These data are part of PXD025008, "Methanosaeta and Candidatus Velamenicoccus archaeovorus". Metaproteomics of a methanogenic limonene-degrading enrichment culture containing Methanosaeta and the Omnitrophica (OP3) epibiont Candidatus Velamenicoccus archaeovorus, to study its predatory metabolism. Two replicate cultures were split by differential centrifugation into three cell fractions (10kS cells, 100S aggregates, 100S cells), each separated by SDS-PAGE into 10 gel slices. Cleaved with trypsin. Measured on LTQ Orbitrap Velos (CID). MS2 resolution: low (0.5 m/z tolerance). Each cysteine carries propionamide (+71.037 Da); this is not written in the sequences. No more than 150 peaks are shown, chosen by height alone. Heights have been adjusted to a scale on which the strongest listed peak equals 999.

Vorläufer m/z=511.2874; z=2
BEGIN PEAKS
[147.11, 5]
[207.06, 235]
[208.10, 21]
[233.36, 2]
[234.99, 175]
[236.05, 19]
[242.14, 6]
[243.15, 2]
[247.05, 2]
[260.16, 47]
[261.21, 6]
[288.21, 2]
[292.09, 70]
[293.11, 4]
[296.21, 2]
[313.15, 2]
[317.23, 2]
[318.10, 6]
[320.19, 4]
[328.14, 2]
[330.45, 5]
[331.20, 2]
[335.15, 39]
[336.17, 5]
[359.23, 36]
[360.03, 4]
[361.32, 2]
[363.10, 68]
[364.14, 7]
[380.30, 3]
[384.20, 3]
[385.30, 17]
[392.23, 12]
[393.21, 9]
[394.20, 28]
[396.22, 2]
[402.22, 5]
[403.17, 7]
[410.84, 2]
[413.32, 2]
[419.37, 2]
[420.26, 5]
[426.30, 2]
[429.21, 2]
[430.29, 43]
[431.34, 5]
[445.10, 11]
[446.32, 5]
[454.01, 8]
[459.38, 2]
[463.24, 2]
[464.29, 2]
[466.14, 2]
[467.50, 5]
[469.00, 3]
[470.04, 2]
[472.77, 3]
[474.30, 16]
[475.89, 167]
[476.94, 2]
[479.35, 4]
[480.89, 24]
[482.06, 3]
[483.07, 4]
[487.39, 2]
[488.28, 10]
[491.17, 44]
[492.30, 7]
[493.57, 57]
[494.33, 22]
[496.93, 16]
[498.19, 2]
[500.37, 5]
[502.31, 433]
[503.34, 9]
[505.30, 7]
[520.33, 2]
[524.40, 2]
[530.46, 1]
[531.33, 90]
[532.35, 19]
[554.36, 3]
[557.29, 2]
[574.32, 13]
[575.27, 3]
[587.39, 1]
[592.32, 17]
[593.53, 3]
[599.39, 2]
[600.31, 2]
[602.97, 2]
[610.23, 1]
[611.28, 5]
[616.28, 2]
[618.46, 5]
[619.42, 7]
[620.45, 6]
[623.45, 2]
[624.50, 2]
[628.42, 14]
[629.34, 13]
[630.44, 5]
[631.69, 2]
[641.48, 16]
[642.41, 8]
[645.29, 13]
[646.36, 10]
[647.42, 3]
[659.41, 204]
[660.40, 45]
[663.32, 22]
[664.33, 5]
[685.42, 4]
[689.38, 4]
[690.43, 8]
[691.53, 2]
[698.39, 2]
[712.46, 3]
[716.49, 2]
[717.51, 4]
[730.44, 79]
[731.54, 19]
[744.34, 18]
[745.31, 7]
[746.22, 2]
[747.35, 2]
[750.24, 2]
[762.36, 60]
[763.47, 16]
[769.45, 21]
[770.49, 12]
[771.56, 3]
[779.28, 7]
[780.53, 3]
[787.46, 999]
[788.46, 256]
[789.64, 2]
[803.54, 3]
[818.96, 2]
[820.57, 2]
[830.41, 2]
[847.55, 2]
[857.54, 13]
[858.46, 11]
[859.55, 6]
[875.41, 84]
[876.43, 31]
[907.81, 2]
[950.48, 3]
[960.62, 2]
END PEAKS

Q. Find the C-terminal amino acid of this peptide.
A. Lysine, K.

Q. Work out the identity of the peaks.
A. {"260.16": "y(2)", "359.23": "y(3)", "430.29": "y(4)", "531.33": "y(5)", "659.41": "y(6)", "730.44": "y(7)", "787.46": "y(8)", "394.20": "y(8) 2+", "475.89": "y(9) 2+", "234.99": "b(2)", "292.09": "b(3)", "363.10": "b(4)", "491.17": "b(5)", "663.32": "b(7)", "762.36": "b(8)", "875.41": "b(9)", "769.45": "y(8)-H2O", "207.06": "a(2)", "335.15": "a(4)", "502.31": "precursor-H2O 2+", "360.03": "y(3) iso1", "364.14": "b(4) iso1", "431.34": "y(4) iso1", "492.30": "b(5) iso1", "532.35": "y(5) iso1", "660.40": "y(6) iso1", "664.33": "b(7) iso1", "731.54": "y(7) iso1", "763.47": "b(8) iso1", "770.49": "y(8)-H2O iso1", "788.46": "y(8) iso1", "876.43": "b(9) iso1"}

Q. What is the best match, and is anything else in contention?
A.
* AYGAQTAVIK 0.99

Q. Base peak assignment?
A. m/z: 787.46 | Ion: y(8) | Description: the last 8 residues (GAQTAVIK), charge 1+

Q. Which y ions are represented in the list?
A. y2, y3, y4, y5, y6, y7, y8 and y9.

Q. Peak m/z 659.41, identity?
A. Identity of m/z 659.41: y(6) - the last 6 residues (QTAVIK), charge 1+.